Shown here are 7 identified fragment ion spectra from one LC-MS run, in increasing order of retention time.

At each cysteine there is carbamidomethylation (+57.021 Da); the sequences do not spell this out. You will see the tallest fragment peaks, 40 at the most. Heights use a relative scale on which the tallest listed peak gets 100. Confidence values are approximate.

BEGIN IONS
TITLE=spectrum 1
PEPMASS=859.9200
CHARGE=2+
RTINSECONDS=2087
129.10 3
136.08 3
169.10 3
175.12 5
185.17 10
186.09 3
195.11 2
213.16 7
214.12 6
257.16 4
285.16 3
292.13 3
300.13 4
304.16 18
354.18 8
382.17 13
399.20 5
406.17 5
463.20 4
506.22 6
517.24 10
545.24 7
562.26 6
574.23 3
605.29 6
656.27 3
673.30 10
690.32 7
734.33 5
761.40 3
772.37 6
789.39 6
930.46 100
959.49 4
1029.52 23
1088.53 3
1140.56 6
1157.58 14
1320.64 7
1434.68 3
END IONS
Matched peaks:
| m/z | ion |
|---|---|
| 175.12 | y1 +R |
| 304.16 | y2 +E |
| 506.22 | y4 +SD |
| 605.29 | y5 +V |
| 734.33 | y6 +E |
| 930.46 | y8 +PV |
| 1029.52 | y9 +V |
| 1157.58 | y10 +Q |
| 1320.64 | y11 +Y |
| 214.12 | b3 +VGG |
| 285.16 | b4 +A |
| 399.20 | b5 +N |
| 562.26 | b6 +Y |
| 690.32 | b7 +Q |
| 789.39 | b8 +V |
| 1140.56 | y10-NH3 |
| 382.17 | b5-NH3 |
| 545.24 | b6-NH3 |
| 673.30 | b7-NH3 |
| 772.37 | b8-NH3 |
| 129.10 | a2 |
| 257.16 | a4 |
| 761.40 | a8 |
| 186.09 | int AN |
| 292.13 | int YQ |
| 300.13 | int GGAN |
| 406.17 | int NYQ |
| 136.08 | imm(Y) |
ID: VGGANYQVPVEVSDER
Probability: 0.99
Theoretical neutral mass: 1717.8271 Da | Intensity explained: 83% | Bond coverage: 11 of 15 | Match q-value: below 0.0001 | Residues the ladder does not order: V1-G3, P9-V10, S13-D14

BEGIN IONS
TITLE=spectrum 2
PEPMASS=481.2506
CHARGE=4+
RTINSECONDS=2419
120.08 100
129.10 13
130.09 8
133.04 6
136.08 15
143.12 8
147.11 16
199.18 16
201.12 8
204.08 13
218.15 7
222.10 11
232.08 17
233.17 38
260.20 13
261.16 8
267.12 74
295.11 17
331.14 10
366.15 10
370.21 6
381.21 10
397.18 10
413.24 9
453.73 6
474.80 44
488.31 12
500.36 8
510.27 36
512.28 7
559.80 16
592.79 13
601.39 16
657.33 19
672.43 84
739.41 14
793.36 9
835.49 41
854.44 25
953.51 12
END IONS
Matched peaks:
| m/z | ion |
|---|---|
| 147.11 | y1 +K |
| 218.15 | y2 +A |
| 381.21 | y3 +Y |
| 657.33 | y5 +FE |
| 510.27 | b9 2+ |
| 559.80 | b10 2+ +V |
| 129.10 | y1-H2O |
| 130.09 | y1-NH3 |
| 201.12 | y2-NH3 |
| 199.18 | a2 |
| 120.08 | imm(F) |
| 136.08 | imm(Y) |
ID: IISAHREPDVFFEYAK
Probability: 0.90
Theoretical neutral mass: 1920.9734 Da | Intensity explained: 33% | Bond coverage: 6 of 15 | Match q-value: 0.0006 | Residues the ladder does not order: I1-D9, F12-E13
Probably co-isolated: FLCAVDGGLDHIK/3 at m/z 482.25, with y2 260.20, b2 261.16, y4 512.28, y7 739.41, y8 854.44, y9 953.51

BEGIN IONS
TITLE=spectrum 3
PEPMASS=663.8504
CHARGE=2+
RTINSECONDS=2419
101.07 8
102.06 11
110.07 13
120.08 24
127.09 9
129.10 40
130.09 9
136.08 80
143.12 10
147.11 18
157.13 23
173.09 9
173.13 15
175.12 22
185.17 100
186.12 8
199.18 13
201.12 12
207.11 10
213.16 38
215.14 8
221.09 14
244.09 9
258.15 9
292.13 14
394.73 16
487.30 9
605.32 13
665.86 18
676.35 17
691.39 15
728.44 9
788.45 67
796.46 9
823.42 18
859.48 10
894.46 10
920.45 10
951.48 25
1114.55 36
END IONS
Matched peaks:
| m/z | ion |
|---|---|
| 147.11 | y1 +K |
| 605.32 | y5 |
| 676.35 | y6 +A |
| 894.46 | y8 +AF |
| 951.48 | y9 +G |
| 1114.55 | y10 +Y |
| 213.16 | b2 +IV |
| 129.10 | y1-H2O |
| 130.09 | y1-NH3 |
| 258.15 | y2-H2O |
| 185.17 | a2 |
| 173.09 | int AT |
| 173.13 | int TV-CO |
| 201.12 | int TV |
| 221.09 | int YG |
| 292.13 | int YGA |
| 102.06 | imm(E) |
| 120.08 | imm(F) |
| 136.08 | imm(Y) |
ID: IVYGAFATVEEK
Probability: 0.99
Theoretical neutral mass: 1325.6867 Da | Intensity explained: 61% | Bond coverage: 6 of 11 | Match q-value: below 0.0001 | Residues the ladder does not order: I1-V2, A5-F6, T8-E11

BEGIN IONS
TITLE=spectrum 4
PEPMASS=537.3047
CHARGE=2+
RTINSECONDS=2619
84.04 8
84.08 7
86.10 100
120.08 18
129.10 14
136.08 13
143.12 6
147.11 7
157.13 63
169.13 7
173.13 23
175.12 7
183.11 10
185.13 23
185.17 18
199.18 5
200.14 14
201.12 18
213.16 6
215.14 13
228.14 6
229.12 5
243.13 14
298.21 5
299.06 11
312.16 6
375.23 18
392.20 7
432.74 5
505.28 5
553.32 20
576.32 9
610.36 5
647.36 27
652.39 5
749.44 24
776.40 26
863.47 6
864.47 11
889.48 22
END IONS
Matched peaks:
| m/z | ion |
|---|---|
| 147.11 | y1 +K |
| 392.20 | y3 +NM |
| 505.28 | y4 +L |
| 576.32 | y5 +A |
| 647.36 | y6 +A |
| 776.40 | y7 +E |
| 889.48 | y8 +I |
| 185.13 | b2 +AI |
| 298.21 | b3 +I |
| 129.10 | y1-H2O |
| 157.13 | a2 |
| 200.14 | int LN-CO |
| 215.14 | int IE-CO |
| 228.14 | int LN |
| 243.13 | int IE |
| 84.04 | imm(E-H2O) |
| 84.08 | imm(K-NH3) |
| 86.10 | imm(L/I) |
ID: AIIEAALNMK
Probability: 0.99
Theoretical neutral mass: 1072.5951 Da | Intensity explained: 60% | Bond coverage: 7 of 9 | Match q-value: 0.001 | Residues the ladder does not order: A1-I2, N8-M9

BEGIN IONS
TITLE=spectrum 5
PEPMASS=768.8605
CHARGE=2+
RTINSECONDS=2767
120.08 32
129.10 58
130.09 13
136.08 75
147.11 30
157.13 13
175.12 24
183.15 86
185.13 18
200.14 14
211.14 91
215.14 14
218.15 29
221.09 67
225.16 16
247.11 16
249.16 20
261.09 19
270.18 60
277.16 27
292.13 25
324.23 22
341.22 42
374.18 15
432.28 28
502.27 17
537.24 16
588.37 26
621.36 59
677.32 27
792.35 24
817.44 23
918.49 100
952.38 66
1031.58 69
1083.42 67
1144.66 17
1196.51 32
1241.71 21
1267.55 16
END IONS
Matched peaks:
| m/z | ion |
|---|---|
| 175.12 | y1 +R |
| 677.32 | y6 |
| 792.35 | y7 +D |
| 952.38 | y8 +C |
| 1083.42 | y9 +M |
| 1196.51 | y10 +L |
| 1267.55 | y11 +A |
| 270.18 | b3 +GVL |
| 341.22 | b4 +A |
| 129.10 | a2 |
ID: GVLALMCDSTNAER
Probability: 0.99
Theoretical neutral mass: 1535.7072 Da | Intensity explained: 29% | Bond coverage: 7 of 13 | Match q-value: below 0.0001 | Residues the ladder does not order: G1-L3, S9-E13

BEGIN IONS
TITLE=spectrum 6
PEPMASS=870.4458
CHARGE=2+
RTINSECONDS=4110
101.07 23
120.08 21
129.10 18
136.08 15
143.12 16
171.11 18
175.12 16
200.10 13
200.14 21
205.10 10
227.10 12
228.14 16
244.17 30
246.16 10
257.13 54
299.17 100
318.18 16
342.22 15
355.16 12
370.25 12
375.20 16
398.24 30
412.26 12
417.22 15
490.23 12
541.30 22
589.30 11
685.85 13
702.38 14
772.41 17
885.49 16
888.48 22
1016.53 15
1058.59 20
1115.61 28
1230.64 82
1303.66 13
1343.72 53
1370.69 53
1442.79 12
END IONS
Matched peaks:
| m/z | ion |
|---|---|
| 175.12 | y1 +R |
| 417.22 | y4 +ANG |
| 772.41 | y7 +QNI |
| 885.49 | y8 +I |
| 1016.53 | y9 +M |
| 1370.69 | y12 +PEQ |
| 685.85 | y12 2+ |
| 257.13 | b3 +AAN |
| 299.17 | int ANL |
| 355.16 | int PEQ |
| 101.07 | imm(Q) |
ID: AANLPEQMIQNIANGR
Probability: 0.90
Theoretical neutral mass: 1738.8785 Da | Intensity explained: 36% | Bond coverage: 7 of 15 | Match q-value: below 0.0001 | Residues the ladder does not order: A1-N3, P5-Q7, Q10-I12, A13-G15

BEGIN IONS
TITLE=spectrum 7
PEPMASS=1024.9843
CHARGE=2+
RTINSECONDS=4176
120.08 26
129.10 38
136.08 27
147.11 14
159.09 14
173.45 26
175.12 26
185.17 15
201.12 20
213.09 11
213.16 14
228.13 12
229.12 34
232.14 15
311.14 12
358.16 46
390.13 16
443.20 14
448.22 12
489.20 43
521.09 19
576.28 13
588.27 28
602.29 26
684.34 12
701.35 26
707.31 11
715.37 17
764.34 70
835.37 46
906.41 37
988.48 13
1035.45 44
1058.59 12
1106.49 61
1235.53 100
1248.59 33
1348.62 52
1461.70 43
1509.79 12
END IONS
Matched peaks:
| m/z | ion |
|---|---|
| 175.12 | y1 +R |
| 232.14 | y2 +G |
| 448.22 | y4 +SE |
| 576.28 | y5 +Q |
| 707.31 | y6 +M |
| 764.34 | y7 +G |
| 835.37 | y8 +A |
| 906.41 | y9 +A |
| 1035.45 | y10 +E |
| 1106.49 | y11 +A |
| 1235.53 | y12 +E |
| 1348.62 | y13 +I |
| 1461.70 | y14 +L |
| 229.12 | b2 +VE |
| 358.16 | b3 +E |
| 489.20 | b4 +M |
| 588.27 | b5 +V |
| 701.35 | b6 +L |
| 201.12 | a2 |
| 185.17 | int VL-CO |
| 213.16 | int VL |
| 390.13 | int EEM |
ID: VEEMVLIEAEAAGMQSEGR
Probability: 0.99
Theoretical neutral mass: 2047.9554 Da | Intensity explained: 70% | Bond coverage: 16 of 18 | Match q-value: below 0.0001 | Residues the ladder does not order: V1-E2, S16-E17

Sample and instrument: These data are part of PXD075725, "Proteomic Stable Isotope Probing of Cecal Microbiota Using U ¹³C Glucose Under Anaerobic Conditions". Proteomic stable isotope probing was used to identify active members of mouse cecal microbiota that assimilate carbon from glucose. Cecal microbiota were incubated anaerobically in deoxygenated M9 medium with 100% U-13C glucose, and proteins were analysed by metaproteomics to measure 13C incorporation. The sample: organism: mouse cecal microbiota; treatment: 100% U-13C glucose labelling; medium: deoxygenated M9 medium with 0.3 g/L sodium thioglycolate; setting: anaerobic incubation. Protein digestion was performed with trypsin. Spectra were recorded on Orbitrap Fusion Lumos using HCD fragmentation.